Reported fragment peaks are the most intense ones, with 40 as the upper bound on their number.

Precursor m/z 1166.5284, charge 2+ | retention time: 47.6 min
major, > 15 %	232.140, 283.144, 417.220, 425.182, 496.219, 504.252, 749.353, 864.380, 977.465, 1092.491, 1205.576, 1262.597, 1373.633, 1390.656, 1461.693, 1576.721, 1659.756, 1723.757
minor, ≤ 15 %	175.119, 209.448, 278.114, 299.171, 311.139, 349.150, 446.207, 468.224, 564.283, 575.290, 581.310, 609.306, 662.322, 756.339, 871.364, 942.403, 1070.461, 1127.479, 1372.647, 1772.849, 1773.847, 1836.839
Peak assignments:
175.119	y1 +R
232.140	y2 +G
417.220	y4 +GQ
504.252	y5 +S
575.290	y6 +A
662.322	y7 +S
749.353	y8 +S
864.380	y9 +D
977.465	y10 +L
1092.491	y11 +D
1205.576	y12 +I
1262.597	y13 +G
1390.656	y14 +Q
1461.693	y15 +A
1576.721	y16 +D
1723.757	y17 +M[Oxidation]
1836.839	y18 +L
311.139	b2 +FY
425.182	b3 +N
496.219	b4 +A
609.306	b5 +L
756.339	b6 +M[Oxidation]
871.364	b7 +D
942.403	b8 +A
1070.461	b9 +Q
1127.479	b10 +G
1372.647	y14-H2O
1373.633	y14-NH3
1659.756	y17-CH4SO
1772.849	y18-CH4SO
283.144	a2
468.224	a4
581.310	a5
278.114	int YN
299.171	int NAL
349.150	int YNA
446.207	int NALM[Oxidation]
1773.847	y18-CH4SO isotope
Proposed sequence: FYNALM[Oxidation]DAQGIDLDSSASGQGR
Match confidence: 99%
Modifications: oxidation on M6; Elemental formula: C97H150N28O37S; Matched intensity: 98%; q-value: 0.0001; Protein: Sll0822 protein (sll0822, Q55432); Location: 52-73; Measured neutral mass: 2331.042 Da; Stretches of unproven order: F1-Y2, G19-Q20

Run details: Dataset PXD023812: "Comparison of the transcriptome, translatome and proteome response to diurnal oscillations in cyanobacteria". The sample was prepared from Synechocystis sp. PCC 6803 substr. GT-I. Sample details: strain: PCC 6803 substrain GT-I; material: cells; medium: BG-11; setting: turbidostat photobioreactor, artificial day-night light regime, 7% CO2. The peptides come from proteins digested with trypsin. Acquisition: HCD on Q Exactive HF.